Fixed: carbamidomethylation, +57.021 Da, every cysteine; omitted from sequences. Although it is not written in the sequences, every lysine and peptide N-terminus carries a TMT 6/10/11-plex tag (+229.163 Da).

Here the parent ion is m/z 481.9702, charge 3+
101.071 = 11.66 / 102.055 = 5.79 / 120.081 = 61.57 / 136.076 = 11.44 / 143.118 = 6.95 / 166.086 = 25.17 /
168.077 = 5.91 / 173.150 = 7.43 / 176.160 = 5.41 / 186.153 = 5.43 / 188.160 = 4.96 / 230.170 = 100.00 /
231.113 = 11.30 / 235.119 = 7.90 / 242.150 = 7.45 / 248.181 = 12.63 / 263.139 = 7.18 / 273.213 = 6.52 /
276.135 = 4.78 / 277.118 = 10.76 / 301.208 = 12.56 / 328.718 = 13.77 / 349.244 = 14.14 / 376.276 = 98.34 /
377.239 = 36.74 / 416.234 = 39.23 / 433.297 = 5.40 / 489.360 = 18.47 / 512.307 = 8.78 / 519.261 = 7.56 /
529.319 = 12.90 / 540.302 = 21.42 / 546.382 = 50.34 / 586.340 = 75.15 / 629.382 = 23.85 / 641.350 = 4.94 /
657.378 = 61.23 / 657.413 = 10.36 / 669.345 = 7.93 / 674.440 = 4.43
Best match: ADLGALQGLK
Match confidence: 0.99
Mods: only the fixed ones; Theoretical neutral mass: 1442.8863 Da; Error: +1.7 ppm; Matched intensity: 63%; Cleavages seen: 9 of 9; Protein match: protochlorophyllide reductase (EHUX00137_LOCUS32802, A0A7S3WTW9); Position in protein: 226-235; Protein's organism: Emiliania huxleyi; Neutral mass: 1442.889 Da; Order taken from the database: none
Annotated peaks:
imm(Q) 101.071
whole tag 230.170
internal LQ 242.150
a1 273.213
b1 301.208
y1 376.276
b2 416.234
y2 489.360
b3 529.319
y3 546.382
b4 586.340
a5 629.382
b5 657.378
y4-NH3 657.413
y4 674.440

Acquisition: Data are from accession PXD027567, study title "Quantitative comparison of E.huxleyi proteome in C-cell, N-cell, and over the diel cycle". The sample under study is from Emiliania huxleyi. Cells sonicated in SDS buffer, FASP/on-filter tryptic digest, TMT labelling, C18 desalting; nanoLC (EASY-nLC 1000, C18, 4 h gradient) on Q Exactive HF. Protease for the digest: trypsin. Mass spectrometer: Q Exactive HF. Fragmentation method: HCD.